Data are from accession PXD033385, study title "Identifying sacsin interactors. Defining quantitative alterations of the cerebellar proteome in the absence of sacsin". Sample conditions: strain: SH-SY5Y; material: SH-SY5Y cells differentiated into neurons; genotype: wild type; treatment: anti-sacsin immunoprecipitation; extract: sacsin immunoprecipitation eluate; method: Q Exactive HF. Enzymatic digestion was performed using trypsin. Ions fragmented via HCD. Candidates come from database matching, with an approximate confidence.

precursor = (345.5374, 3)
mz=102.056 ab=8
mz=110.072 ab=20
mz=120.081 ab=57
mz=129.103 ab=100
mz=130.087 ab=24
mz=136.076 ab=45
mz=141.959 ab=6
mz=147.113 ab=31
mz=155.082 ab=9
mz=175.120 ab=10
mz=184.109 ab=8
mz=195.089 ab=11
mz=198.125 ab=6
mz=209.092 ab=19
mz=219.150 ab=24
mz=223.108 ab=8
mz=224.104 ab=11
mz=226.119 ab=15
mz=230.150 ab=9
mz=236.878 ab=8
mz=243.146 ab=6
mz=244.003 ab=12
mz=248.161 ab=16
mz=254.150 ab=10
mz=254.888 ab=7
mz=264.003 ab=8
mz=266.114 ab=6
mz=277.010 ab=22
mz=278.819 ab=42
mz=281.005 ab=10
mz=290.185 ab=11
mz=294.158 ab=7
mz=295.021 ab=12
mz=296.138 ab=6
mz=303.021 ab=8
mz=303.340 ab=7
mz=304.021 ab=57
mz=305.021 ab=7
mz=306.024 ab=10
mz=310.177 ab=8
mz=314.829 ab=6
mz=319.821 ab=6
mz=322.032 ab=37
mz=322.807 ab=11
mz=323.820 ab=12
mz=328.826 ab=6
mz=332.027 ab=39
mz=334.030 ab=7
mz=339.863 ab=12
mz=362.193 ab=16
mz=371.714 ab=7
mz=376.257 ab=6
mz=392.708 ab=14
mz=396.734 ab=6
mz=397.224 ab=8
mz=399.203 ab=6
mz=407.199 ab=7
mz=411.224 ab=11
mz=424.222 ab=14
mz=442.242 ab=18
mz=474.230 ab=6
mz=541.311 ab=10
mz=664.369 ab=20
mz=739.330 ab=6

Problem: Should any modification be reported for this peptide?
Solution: No, there is none to report.

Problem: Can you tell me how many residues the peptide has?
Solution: The peptide is 9 residues long.

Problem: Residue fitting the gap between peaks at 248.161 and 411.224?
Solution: Observed 163.063, residue mass 163.063, matched to tyrosine (Y).

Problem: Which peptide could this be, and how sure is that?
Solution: KNKPGVYTK
Confidence: 99%
Runners-up: nothing close

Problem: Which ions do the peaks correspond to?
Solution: 129.103 (y1-18) | 130.087 (y1-17) | 136.076 (imm Y) | 147.113 (y1) | 226.119 (b2-17) | 230.150 (y2-18) | 243.146 (b2) | 248.161 (y2) | 339.863 (parent-17^3+) | 396.734 (y7^2+) | 411.224 (y3) | 664.369 (y6)

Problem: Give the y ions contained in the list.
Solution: y1, y2, y3, y6 and y7.

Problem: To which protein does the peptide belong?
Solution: Serine protease 1 (PRSS1, P07477, Homo sapiens), residues 223 to 231 (shared; other genes: 3).